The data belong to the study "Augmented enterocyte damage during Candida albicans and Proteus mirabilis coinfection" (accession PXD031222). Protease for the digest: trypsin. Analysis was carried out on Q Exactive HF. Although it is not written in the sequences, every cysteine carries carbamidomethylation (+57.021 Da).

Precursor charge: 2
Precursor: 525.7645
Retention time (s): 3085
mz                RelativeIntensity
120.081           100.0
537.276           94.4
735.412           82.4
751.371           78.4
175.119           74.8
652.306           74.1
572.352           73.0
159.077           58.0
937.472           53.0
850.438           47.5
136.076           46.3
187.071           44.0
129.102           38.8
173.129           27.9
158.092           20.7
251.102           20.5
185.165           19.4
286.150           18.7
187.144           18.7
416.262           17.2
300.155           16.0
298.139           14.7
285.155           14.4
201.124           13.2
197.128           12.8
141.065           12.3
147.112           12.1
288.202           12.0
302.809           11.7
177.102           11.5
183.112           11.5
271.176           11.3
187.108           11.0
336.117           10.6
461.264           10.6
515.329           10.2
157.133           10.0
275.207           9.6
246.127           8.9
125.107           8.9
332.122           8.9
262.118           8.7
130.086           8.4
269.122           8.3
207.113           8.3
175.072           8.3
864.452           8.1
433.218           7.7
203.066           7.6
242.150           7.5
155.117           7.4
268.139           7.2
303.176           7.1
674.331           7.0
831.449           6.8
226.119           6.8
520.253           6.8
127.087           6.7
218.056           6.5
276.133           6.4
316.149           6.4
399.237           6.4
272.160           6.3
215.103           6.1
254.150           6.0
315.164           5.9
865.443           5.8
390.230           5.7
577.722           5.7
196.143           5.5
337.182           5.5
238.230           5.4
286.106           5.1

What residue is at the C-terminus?
Arginine, symbol R.

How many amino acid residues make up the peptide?
The peptide is 9 residues long.

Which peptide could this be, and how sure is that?
  DAIVDSFQR - 0.99

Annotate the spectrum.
[(175.119, "y1"), (303.176, "y2"), (537.276, "y4"), (652.306, "y5"), (751.371, "y6"), (864.452, "y7"), (187.071, "b2"), (300.155, "b3"), (158.092, "y1-NH3"), (286.150, "y2-NH3"), (433.218, "y3-NH3"), (520.253, "y4-NH3"), (159.077, "a2"), (272.160, "a3"), (175.072, "int(DS-CO)"), (187.108, "int(VD-CO)"), (203.066, "int(DS)"), (215.103, "int(VD)"), (276.133, "int(FQ)"), (120.081, "F immonium")]
Another precursor seems to contribute: LSDYGVQLR/2 at m/z 525.78, with b2 201.124, y2 288.202, b3 316.149, y3 416.262, y4 515.329, y5 572.352, y6 735.412, y7 850.438, y8 937.472